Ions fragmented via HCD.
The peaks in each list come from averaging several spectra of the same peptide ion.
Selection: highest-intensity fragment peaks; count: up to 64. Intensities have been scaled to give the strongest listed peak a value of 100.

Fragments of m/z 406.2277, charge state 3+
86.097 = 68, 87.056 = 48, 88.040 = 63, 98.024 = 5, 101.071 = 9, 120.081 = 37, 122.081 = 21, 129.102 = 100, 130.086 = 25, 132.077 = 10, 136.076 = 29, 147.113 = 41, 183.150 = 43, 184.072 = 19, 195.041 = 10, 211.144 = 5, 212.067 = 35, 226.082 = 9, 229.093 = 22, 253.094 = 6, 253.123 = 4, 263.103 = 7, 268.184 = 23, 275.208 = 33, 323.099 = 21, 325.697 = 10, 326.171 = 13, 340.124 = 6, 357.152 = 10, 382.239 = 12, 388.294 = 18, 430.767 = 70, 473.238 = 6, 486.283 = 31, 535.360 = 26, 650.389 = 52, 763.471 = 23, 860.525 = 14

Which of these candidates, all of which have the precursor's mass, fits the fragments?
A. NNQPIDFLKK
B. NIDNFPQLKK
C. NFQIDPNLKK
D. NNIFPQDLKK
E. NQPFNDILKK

Option A: NNQPIDFLKK. Matched fragment ions of the b and y series: 13 for A, 3 for B, 3 for C, 4 for D and 3 for E.

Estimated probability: 0.99
Ion assignments:
86.097,imm. L/I
87.056,a1
88.040,imm. D
101.071,imm. Q
120.081,imm. F
129.102,y1-18
130.086,y1-17
147.113,y1
183.150,internal-PI-28
211.144,internal-PI
212.067,b2-17
229.093,b2
263.103,internal-DF
268.184,y4^2
275.208,y2
325.697,y5^2
326.171,internal-PID
340.124,b3-17
357.152,b3
382.239,y6^2
388.294,y3
430.767,y7^2
473.238,internal-PIDF
486.283,y8-17^2
535.360,y4
650.389,y5
763.471,y6
860.525,y7